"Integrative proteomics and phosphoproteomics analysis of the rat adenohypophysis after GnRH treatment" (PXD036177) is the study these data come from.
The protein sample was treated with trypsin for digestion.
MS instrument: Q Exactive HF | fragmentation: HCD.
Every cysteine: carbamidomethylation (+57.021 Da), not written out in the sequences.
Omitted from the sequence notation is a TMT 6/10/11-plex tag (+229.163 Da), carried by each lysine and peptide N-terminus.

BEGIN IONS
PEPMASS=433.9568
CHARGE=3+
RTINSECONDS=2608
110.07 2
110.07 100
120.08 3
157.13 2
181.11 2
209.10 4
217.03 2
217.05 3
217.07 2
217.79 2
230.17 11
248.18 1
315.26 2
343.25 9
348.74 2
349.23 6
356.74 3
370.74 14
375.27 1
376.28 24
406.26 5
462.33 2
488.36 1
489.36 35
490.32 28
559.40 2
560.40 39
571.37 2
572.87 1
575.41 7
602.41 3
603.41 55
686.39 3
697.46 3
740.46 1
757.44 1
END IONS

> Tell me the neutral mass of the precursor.
Subtract 1.00728 from the m/z and multiply the result by 3: 1298.849 Da.

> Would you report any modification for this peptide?
No, there is none to report.

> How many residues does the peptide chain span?
Residue count: 7.

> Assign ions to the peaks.
110.07 immonium H; 603.41 b(3); 560.40 y(3); 489.36 y(2); 490.32 b(2); 376.28 y(1); 370.74 b(4)++; 230.17 intact tag; 343.25 b(1); 575.41 a(3); 349.23 y(4)++; 406.26 b(5)++; 209.10 internal HA; 120.08 immonium F; 697.46 y(4); 462.33 a(2); 315.26 a(1); 181.11 internal HA-CO; 740.46 b(4)

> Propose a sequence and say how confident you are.
LFLHALK
Match probability: 0.99
Could also be: none